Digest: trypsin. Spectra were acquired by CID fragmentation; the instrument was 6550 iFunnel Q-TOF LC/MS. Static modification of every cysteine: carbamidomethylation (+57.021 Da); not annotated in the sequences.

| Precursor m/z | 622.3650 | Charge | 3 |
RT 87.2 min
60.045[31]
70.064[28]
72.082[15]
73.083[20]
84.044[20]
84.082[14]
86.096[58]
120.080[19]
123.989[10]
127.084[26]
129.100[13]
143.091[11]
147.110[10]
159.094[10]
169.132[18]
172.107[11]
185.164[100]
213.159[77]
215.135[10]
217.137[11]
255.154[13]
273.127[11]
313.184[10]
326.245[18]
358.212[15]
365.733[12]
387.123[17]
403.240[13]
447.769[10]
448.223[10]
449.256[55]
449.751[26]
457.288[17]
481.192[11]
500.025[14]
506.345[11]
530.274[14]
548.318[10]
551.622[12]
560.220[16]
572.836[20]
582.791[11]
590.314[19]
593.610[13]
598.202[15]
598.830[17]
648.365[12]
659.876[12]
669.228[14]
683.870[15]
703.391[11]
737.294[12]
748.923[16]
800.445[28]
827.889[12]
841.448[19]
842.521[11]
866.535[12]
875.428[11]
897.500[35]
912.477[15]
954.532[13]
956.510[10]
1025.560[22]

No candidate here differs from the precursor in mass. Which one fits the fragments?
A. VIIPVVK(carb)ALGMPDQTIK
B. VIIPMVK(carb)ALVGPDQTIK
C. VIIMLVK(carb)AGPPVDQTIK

The answer is C. Counting the matched b and y ions gives 3 for A, 3 for B and 12 for C.

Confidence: strong, 90%
Assigned peaks:
  147.110 y1
  703.391 y6
  800.445 y7
  897.500 y8
  449.256 y8^2+
  954.532 y9
  1025.560 y10
  598.830 y11^2+
  648.365 y12^2+
  213.159 b2
  326.245 b3
  457.288 b4
  590.314 y11-NH3^2+
  447.769 b8-NH3^2+
  185.164 a2
  358.212 IIM internal
  70.064 immonium P
  72.082 immonium V
  84.044 immonium Q-NH3
  84.082 immonium K-NH3
  86.096 immonium L/I